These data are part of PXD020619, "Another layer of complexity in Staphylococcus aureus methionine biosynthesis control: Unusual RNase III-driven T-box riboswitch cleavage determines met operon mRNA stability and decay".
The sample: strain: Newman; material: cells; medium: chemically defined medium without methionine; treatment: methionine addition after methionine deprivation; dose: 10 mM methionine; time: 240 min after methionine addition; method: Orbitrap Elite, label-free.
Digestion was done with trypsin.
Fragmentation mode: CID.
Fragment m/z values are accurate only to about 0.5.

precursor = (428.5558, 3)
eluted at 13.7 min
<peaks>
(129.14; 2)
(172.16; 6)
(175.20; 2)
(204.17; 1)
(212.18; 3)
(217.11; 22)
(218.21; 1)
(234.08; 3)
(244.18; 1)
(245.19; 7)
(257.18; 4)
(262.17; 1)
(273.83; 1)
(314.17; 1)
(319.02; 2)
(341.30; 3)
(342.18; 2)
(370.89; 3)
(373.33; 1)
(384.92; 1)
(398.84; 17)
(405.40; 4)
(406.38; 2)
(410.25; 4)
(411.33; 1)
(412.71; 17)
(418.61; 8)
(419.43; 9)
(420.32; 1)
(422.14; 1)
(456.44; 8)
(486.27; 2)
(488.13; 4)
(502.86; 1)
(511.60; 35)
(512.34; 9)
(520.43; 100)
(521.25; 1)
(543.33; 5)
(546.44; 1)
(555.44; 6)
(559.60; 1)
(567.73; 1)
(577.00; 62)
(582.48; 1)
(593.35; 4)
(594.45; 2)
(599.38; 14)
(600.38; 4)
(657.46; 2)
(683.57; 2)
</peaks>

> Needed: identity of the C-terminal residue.
R, arginine.

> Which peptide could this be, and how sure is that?
MIQDLHKQDR
Estimated confidence: firm, 99%

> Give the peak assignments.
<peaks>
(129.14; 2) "?"
(172.16; 6) "?"
(175.20; 2) "y1"
(204.17; 1) "?"
(212.18; 3) "?"
(217.11; 22) "a2"
(218.21; 1) "?"
(234.08; 3) "?"
(244.18; 1) "?"
(245.19; 7) "b2"
(257.18; 4) "?"
(262.17; 1) "?"
(273.83; 1) "?"
(314.17; 1) "?"
(319.02; 2) "?"
(341.30; 3) "?"
(342.18; 2) "?"
(370.89; 3) "?"
(373.33; 1) "?"
(384.92; 1) "?"
(398.84; 17) "y6^2"
(405.40; 4) "?"
(406.38; 2) "?"
(410.25; 4) "?"
(411.33; 1) "?"
(412.71; 17) "?"
(418.61; 8) "?"
(419.43; 9) "?"
(420.32; 1) "?"
(422.14; 1) "?"
(456.44; 8) "y7^2"
(486.27; 2) "?"
(488.13; 4) "b4"
(502.86; 1) "?"
(511.60; 35) "y8-H2O^2"
(512.34; 9) "?"
(520.43; 100) "y8^2"
(521.25; 1) "?"
(543.33; 5) "?"
(546.44; 1) "?"
(555.44; 6) "b9^2"
(559.60; 1) "?"
(567.73; 1) "?"
(577.00; 62) "y9^2"
(582.48; 1) "?"
(593.35; 4) "?"
(594.45; 2) "?"
(599.38; 14) "?"
(600.38; 4) "?"
(657.46; 2) "?"
(683.57; 2) "?"
</peaks>

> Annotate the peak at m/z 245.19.
For m/z 245.19, the assignment is b2: the first 2 residues (MI), charge 1+.

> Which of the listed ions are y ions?
y1, y6, y7, y8 and y9.

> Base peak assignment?
The peak at m/z 520.43 is assigned to y8^2, which represents the last 8 residues (QDLHKQDR), charge 2+.